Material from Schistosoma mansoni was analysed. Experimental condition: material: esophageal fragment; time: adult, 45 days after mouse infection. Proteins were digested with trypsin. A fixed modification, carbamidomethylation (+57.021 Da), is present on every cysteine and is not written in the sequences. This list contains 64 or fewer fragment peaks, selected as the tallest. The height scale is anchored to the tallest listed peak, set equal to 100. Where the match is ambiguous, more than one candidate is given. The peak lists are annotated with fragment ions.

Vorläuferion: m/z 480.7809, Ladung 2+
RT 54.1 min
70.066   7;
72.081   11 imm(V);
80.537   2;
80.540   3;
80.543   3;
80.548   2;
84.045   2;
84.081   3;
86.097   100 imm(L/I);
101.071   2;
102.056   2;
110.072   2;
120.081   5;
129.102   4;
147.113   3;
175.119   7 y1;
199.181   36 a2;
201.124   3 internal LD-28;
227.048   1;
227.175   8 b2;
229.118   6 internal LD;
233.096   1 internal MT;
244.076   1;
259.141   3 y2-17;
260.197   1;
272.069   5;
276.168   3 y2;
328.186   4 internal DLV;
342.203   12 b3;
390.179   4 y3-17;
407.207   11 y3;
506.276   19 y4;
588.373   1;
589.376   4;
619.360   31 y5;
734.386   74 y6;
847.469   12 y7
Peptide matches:
1) LLDLVMTR: 0.99
Formula: C42H77N11O12S
Monoisotopic mass: 959.5474 Da
Explained intensity: 86%
Cleavages seen: 7 of 7
Precursor neutral mass: 959.547 Da